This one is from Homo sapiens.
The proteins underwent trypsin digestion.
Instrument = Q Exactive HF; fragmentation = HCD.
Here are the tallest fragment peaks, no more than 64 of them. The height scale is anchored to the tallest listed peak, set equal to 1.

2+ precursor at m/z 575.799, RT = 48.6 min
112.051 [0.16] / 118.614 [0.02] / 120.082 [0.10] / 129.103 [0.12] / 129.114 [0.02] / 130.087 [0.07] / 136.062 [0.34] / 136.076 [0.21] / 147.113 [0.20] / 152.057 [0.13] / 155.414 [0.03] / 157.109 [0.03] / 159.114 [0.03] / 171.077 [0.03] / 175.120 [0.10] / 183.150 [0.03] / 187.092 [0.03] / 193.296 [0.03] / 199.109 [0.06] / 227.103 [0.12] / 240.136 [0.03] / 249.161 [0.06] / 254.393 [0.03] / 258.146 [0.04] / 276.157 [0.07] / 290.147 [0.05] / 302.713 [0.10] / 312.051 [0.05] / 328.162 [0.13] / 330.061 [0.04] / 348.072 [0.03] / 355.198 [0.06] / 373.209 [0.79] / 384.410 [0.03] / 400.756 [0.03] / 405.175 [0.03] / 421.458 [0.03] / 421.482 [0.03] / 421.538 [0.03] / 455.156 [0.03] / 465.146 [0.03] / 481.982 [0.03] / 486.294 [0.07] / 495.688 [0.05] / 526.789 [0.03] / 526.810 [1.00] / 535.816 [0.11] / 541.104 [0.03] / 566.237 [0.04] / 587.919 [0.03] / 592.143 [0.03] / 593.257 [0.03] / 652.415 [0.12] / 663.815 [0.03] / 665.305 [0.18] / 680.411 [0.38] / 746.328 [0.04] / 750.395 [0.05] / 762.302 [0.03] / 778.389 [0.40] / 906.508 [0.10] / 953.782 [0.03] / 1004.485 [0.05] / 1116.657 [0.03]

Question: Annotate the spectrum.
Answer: 129.103 [y1-H2O]; 129.114 [a1]; 130.087 [y1-NH3]; 147.113 [y1]; 199.109 [int(PE-CO)]; 227.103 [int(PE)]; 258.146 [y2-H2O]; 276.157 [y2]; 355.198 [y3-H2O]; 373.209 [y3]; 486.294 [y4]; 526.810 [precursor-H3PO4^2]; 566.237 [b4]; 665.305 [b5]; 680.411 [b6-H3PO4]; 750.395 [a6]; 778.389 [b6]; 906.508 [b8-H3PO4]; 1004.485 [b8]

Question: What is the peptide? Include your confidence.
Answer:
  RS[Phospho]LEVIPEK (confident)

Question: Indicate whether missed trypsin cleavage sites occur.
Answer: The number of missed sites is 1: after R1.